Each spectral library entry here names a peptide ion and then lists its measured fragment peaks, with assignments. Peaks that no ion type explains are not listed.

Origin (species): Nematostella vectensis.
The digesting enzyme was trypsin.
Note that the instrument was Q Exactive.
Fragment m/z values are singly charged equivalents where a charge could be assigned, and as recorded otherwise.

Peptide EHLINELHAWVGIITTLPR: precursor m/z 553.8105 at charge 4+
157.097 11 int(VG)
159.092 11 imm. W
175.120 13 y1
187.144 4 int(IT-CO)
197.128 4 int(IT-H2O)
203.103 3 int(TT)
215.139 4 int(IT)
228.134 3 int(IN)
249.098 12 b2-H2O
255.145 11 y2-NH3
267.109 18 b2
270.181 9 int(VGI)
272.173 21 y2
362.183 8 b3-H2O
380.194 16 b3
385.257 17 y3
413.237 3 int(TTLP)
486.302 51 y4
587.351 100 y5
691.347 21 b12-H2O++
849.439 3 b7
986.503 12 b8
1039.531 14 b9-H2O
1057.541 32 b9
1215.634 18 a10
1225.606 8 b10-H2O
1243.619 20 b10
1342.691 13 b11
Est. probability: 0.99

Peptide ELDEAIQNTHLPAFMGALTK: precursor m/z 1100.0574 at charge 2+
215.139 2 a2
225.123 2 b2-H2O
230.149 2 y2-H2O
242.149 2 int(IQ)
245.076 3 int(DE)
248.161 7 y2
316.113 5 int(DEA)
340.150 3 b3-H2O
358.161 2 b3
361.244 3 y3
429.200 2 int(LDEA)
432.282 2 y4
469.193 2 b4-H2O
487.200 2 b4
489.303 5 y5
530.247 2 a5
540.228 5 b5-H2O
558.241 10 b5
575.265 2 int(PAFMGA)
620.345 4 y6
653.313 2 b6-H2O
671.323 4 b6
767.412 3 y7
799.381 1 b7
856.965 2 y16++
935.500 36 y9
996.462 2 b9-H2O
1048.591 9 y10
1133.526 2 b10-H2O
1134.514 2 b10-NH3
1151.527 8 b10
1185.645 7 y11
1236.622 2 a11
1246.612 2 b11-H2O
1247.589 3 b11-NH3
1264.619 16 b11
1286.694 6 y12
1400.731 9 y13
1432.715 2 b13
1511.769 10 y14-NH3
1528.799 6 y14
1579.769 1 b14
1641.877 8 y15
1767.842 1 b16
1838.873 5 b17
1841.959 5 y17
1951.955 2 b18
1956.980 4 y18
2199.109 100 prec
Est. probability: 0.99

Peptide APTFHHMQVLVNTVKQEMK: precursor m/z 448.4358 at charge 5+
169.097 6 b2
173.129 19 int(TV-CO)
201.124 9 int(TV)
228.134 7 int(QV)
278.153 23 y2
332.176 6 y5++
443.262 29 int(NTVK)
480.254 9 y8-H2O++
489.261 23 y8++
517.238 16 y4-H2O
535.255 15 y4
663.348 37 y5
762.419 14 y6
822.377 7 b7
863.466 59 y7
922.433 13 a8
950.430 100 b8
960.482 18 y8-NH3
1021.502 25 a9
1049.498 57 b9
1076.577 34 y9
1162.587 14 b10
Est. probability: 0.99

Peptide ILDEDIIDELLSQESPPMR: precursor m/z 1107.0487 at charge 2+
175.119 36 y1
199.180 23 a2
227.177 8 b2
229.118 7 int(LD)
358.158 7 int(LDE)
360.102 12 int(DED)
471.239 8 b4
473.187 10 int(LDED)
500.265 100 y4
568.264 8 b5-H2O
586.273 40 b5
587.292 28 y5
699.350 22 b6
716.335 8 y6
812.437 9 b7
844.405 10 y7
931.432 63 y8
1044.508 46 y9
1056.508 21 b9
1157.610 10 y10
1401.665 60 y12
1514.744 53 y13
1608.790 8 b14-H2O
Est. probability: 0.99

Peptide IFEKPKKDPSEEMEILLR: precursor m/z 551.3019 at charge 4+
175.119 54 y1
233.165 35 a2
261.162 29 b2
271.177 11 y2-NH3
288.203 51 y2
401.287 100 y3
452.251 17 y7++
514.371 99 y4
643.415 82 y5
714.875 32 b12++
1559.773 40 b13
1688.820 60 b14
2089.097 29 y17
Est. probability: 0.99